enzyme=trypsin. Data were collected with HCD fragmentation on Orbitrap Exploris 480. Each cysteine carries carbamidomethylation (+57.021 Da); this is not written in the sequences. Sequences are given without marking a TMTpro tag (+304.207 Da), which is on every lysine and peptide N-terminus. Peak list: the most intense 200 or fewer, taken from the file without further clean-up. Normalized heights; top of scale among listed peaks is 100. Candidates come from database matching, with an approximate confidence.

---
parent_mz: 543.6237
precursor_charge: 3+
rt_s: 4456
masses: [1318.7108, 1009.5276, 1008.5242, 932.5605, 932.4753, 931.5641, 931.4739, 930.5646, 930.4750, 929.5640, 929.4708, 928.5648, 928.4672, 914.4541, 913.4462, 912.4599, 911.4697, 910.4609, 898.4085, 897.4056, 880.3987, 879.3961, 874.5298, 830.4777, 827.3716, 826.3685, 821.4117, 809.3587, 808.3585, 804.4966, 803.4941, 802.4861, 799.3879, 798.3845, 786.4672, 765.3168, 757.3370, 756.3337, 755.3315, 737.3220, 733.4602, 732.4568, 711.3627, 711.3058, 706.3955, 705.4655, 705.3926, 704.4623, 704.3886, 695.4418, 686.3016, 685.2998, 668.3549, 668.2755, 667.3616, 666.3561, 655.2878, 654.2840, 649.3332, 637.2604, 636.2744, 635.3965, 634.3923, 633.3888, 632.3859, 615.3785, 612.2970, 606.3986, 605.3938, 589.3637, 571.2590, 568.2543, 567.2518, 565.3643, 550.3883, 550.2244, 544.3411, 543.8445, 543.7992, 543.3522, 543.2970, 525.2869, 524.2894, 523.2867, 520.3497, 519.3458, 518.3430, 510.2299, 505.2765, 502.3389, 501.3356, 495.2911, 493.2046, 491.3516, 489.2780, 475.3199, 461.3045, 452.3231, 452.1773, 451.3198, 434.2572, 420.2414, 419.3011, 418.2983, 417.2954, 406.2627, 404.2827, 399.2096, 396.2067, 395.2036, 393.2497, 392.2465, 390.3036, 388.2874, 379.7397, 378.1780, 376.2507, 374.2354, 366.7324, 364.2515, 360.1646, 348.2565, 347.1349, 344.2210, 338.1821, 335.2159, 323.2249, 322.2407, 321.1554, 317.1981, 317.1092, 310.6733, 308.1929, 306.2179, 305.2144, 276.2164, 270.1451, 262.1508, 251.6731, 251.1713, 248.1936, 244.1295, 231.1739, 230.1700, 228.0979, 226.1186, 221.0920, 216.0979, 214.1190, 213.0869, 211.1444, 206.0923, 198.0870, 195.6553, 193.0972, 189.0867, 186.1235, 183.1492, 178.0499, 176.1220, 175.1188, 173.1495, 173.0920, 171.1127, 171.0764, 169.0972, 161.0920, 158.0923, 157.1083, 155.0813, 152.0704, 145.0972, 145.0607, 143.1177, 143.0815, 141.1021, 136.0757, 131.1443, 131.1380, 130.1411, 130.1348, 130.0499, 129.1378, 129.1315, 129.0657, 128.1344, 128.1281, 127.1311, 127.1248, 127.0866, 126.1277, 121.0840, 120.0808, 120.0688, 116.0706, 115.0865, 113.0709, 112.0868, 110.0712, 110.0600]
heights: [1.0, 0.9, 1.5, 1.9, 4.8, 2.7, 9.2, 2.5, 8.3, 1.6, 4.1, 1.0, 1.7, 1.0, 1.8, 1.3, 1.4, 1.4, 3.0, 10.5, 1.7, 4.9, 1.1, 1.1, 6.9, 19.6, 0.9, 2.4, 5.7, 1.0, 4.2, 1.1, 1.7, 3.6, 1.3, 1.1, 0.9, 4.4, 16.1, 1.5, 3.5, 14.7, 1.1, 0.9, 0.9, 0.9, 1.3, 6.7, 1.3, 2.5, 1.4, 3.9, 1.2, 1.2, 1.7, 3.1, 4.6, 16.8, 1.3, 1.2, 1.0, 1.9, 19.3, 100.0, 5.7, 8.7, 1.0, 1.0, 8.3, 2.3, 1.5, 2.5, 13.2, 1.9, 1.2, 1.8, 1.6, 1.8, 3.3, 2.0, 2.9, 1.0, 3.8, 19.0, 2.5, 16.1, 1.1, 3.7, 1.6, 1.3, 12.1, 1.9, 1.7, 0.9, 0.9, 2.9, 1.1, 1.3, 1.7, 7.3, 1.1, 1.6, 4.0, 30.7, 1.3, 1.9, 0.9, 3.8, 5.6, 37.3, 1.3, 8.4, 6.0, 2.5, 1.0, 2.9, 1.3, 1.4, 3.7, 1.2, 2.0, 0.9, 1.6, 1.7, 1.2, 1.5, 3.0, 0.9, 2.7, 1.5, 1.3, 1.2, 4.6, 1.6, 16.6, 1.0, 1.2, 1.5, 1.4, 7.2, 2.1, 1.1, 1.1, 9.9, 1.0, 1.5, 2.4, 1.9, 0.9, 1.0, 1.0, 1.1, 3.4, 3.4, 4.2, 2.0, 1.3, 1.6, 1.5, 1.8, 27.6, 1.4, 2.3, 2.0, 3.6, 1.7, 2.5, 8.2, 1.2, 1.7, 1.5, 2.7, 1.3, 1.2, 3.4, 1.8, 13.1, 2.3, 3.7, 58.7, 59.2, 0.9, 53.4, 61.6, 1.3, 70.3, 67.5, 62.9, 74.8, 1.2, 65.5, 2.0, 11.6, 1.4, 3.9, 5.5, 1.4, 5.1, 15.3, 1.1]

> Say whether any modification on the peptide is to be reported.
No, none.

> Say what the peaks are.
175.1188: y1, 338.1821: y2, 395.2036: y3, 510.2299: y4, 567.2518: y5, 654.2840: y6, 755.3315: y7, 826.3685: y8, 897.4056: y9, 418.2983: b1, 519.3458: b2, 633.3888: b3, 732.4568: b4, 803.4941: b5, 874.5298: b6, 157.1083: y1-H2O, 158.0923: y1-NH3, 321.1554: y2-NH3, 378.1780: y3-NH3, 493.2046: y4-NH3, 550.2244: y5-NH3, 636.2744: y6-H2O, 637.2604: y6-NH3, 737.3220: y7-H2O, 808.3585: y8-H2O, 879.3961: y9-H2O, 501.3356: b2-H2O, 615.3785: b3-H2O, 786.4672: b5-NH3, 390.3036: a1, 491.3516: a2, 605.3938: a3, 704.4623: a4, 115.0865: int(AA-CO), 143.0815: int(AA), 143.1177: int(VA-CO), 145.0607: int(SG), 145.0972: int(AT-CO), 155.0813: int(AT-H2O), 161.0920: int(TS-CO), 171.0764: int(TS-H2O), 171.1127: int(VA), 173.0920: int(AT), 186.1235: int(NV-CO), 189.0867: int(TS), 193.0972: int(GY-CO), 198.0870: int(TN-H2O), 214.1190: int(NV), 216.0979: int(TN), 221.0920: int(GY), 226.1186: int(AAT-H2O), 244.1295: int(AAT), 317.1092: int(SGDG), 112.0868: imm(R-NH3), 136.0757: imm(Y), 305.2144: cleaved tag, 126.1277: reporter, 127.1248: reporter, 127.1311: reporter, 128.1281: reporter, 128.1344: reporter, 129.1315: reporter, 129.1378: reporter, 130.1348: reporter, 130.1411: reporter, 131.1380: reporter, 131.1443: reporter, 176.1220: y1 13C, 306.2179: cleaved tag 13C, 396.2067: y3 13C, 419.3011: b1 13C, 502.3389: b2-H2O 13C, 520.3497: b2 13C, 568.2543: y5 13C, 606.3986: a3 13C, 634.3923: b3 13C, 635.3965: b3 13C2, 655.2878: y6 13C, 705.4655: a4 13C, 733.4602: b4 13C, 756.3337: y7 13C, 757.3370: y7 13C2, 804.4966: b5 13C, 809.3587: y8-H2O 13C, 827.3716: y8 13C, 880.3987: y9-H2O 13C, 898.4085: y9 13C

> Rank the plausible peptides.
- LTNVAATSGDGYR [high]

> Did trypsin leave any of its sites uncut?
Missed sites: 0.